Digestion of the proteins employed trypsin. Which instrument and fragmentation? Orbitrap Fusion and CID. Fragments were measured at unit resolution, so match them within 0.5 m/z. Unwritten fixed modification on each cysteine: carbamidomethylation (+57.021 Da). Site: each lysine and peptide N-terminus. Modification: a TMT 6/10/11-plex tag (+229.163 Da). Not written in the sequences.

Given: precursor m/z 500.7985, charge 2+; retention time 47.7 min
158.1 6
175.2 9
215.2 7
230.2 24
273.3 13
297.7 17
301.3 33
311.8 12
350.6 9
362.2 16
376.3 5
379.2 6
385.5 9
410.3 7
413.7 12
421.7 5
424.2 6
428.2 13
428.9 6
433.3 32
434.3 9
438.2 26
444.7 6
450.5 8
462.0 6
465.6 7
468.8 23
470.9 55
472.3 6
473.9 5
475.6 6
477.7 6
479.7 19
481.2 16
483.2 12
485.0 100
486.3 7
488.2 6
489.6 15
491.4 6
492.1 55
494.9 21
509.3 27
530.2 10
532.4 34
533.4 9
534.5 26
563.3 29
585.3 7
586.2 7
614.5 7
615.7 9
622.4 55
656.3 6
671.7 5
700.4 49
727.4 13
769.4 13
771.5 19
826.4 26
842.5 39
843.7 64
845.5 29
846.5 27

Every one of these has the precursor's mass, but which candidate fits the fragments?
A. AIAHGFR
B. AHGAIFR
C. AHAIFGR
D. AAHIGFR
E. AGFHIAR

The answer is C. Matching the b and y ions to the spectrum gives 10 for A, 9 for B, 15 for C, 11 for D and 6 for E.

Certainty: confident, 99%
Explained peaks: y1-17 at 158.1, y1 at 175.2, b1 at 301.3, b4^2 at 311.8, y6^2 at 350.6, y3 at 379.2, a2 at 410.3, b2 at 438.2, precursor-18^2 at 492.1, b3 at 509.3, y5 at 563.3, b4 at 622.4, y6 at 700.4, b5 at 769.4, b6 at 826.4